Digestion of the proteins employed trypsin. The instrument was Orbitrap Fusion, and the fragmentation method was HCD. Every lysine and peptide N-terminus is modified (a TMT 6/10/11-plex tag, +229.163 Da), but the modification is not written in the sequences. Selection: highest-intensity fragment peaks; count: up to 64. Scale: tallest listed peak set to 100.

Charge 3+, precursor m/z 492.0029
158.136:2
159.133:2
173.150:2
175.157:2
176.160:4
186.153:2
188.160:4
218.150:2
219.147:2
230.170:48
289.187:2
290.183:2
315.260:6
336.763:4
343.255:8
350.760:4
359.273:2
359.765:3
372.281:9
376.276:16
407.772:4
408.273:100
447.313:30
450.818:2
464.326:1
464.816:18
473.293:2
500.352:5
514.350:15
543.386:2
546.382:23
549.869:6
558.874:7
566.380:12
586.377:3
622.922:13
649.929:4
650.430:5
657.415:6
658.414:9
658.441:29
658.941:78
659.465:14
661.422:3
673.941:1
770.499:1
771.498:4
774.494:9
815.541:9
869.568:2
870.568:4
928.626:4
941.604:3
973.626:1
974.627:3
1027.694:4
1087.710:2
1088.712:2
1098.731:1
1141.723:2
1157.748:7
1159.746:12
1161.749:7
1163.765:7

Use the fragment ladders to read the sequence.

Converting the precursor at m/z 492.0029 (3+) to neutral mass gives 1472.987 Da.

y ladder from the C-terminus, baseline water + proton = 19.018:
y1 376.276: +357.258 = K(+229.16)
y2 447.313: +71.037 = A
y3 546.382: +99.069 = V
y4 659.465: +113.083 = L/I
y5 774.494: +115.029 = D
From the last y ion to the intact peptide (MH+): 699.50 = possibly K(+229.16) + L/I, after taking off the terminal +229.16 (order not shown)

b ladder, starting at 1.007 for a proton, read from the N-terminus:
b1 343.255: +342.248 = L/I with the terminal +229.16
b3 815.541: +472.286 = possibly D + K(+229.16) (order not shown)
b4 928.626: +113.085 = L/I
b5 1027.694: +99.068 = V
b6 1098.731: +71.037 = A
MH+ - H2O - last b ion: 357.25 = K(+229.16)

The complement of y 774.494 lies 357.25 from b 343.255: K(+229.16)

It matches LKDIVAK, which is 1472.990 Da by calculation. Caveat: nothing in these steps tells L from I.

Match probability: 99%
Marked peaks: 408.273: b3²⁺; 230.170: intact tag; 447.313: y2; 546.382: y3; 464.816: b4²⁺; 376.276: y1; 514.350: b5²⁺; 659.465: y4; 566.380: y6²⁺; 774.494: y5; 815.541: b3; 343.255: b1; 549.869: b6²⁺; 315.260: a1; 350.760: b2²⁺; 928.626: b4; 1027.694: b5; 586.377: internal KDI; 473.293: internal KD; 1098.731: b6